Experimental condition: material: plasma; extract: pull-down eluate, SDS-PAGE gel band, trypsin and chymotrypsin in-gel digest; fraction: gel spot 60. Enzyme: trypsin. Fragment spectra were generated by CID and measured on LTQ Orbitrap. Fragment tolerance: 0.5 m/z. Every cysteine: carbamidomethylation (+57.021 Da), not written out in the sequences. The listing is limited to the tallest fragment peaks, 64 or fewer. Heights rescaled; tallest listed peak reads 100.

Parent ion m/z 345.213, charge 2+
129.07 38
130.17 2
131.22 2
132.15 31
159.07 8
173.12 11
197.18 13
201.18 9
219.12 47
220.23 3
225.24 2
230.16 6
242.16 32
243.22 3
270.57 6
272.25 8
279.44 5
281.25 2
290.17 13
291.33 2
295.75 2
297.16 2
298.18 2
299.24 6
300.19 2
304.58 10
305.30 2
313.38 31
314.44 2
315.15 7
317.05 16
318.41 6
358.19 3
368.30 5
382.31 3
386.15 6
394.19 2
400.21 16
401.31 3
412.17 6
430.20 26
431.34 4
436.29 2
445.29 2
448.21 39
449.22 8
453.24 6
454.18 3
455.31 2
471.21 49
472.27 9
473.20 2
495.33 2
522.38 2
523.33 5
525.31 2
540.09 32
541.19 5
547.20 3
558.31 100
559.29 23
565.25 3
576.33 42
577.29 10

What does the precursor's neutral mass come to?
688.411 Da, the result of (m/z minus 1.00728) times 2.

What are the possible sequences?
LKSAASL, confident

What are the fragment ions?
y1 = 132.15, y2 = 219.12, b2-NH3 = 225.24, b2 = 242.16, y3 = 290.17, b4-H2O = 382.31, b4 = 400.21, b4 M+1 = 401.31, y5-H2O = 430.20, y5-H2O M+1 = 431.34, y5 = 448.21, y5 M+1 = 449.22, b5-H2O = 453.24, b5 = 471.21, b5 M+1 = 472.27, b6 = 558.31, y6 = 576.33, y6 M+1 = 577.29

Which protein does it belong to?
Serine protease 1 (PRSS1, P00760, Bos taurus), residues 113 to 119.

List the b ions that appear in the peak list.
b2, b4, b5 and b6.